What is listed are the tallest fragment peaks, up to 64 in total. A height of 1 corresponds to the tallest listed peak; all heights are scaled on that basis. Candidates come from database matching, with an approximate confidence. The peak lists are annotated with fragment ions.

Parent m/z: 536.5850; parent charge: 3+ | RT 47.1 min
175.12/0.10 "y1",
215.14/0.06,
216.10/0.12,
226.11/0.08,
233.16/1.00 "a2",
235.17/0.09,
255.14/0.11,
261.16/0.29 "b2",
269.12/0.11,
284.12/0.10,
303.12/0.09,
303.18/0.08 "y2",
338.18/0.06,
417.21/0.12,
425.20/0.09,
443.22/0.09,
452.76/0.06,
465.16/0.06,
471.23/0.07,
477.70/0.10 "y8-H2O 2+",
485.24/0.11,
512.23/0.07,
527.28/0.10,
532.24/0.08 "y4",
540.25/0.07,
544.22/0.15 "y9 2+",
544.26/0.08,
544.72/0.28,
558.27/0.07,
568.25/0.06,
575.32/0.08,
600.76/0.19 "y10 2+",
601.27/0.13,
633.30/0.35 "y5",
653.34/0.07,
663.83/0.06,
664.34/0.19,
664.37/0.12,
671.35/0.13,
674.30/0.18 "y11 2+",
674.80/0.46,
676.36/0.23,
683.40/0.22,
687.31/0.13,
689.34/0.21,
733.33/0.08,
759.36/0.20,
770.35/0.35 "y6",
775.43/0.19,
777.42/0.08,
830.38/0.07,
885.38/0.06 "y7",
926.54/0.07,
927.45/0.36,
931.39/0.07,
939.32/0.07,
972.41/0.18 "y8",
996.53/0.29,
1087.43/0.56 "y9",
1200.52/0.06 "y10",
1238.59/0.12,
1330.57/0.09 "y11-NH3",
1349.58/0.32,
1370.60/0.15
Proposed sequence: FIFIDSDHTDNQR
Confidence: 99%
Modifications: none; Molecular formula: C70H102N20O24; Monoisotopic mass: 1606.7376 Da; Precursor error: -2.7 ppm; Share of listed intensity explained: 38%; Cleavages seen: 10 of 12; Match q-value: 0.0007; Neutral mass: 1606.733 Da; Cleavage: one end was not made by the enzyme; Residues the ladder does not order: F1-I2, D10-N11

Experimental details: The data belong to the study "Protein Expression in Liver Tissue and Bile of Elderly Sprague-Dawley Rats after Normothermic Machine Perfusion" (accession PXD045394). The sample material stems from Rattus norvegicus. Sample conditions: strain: Sprague-Dawley; material: liver tissue. The enzyme used for digestion was trypsin. Analysis was carried out on impact II.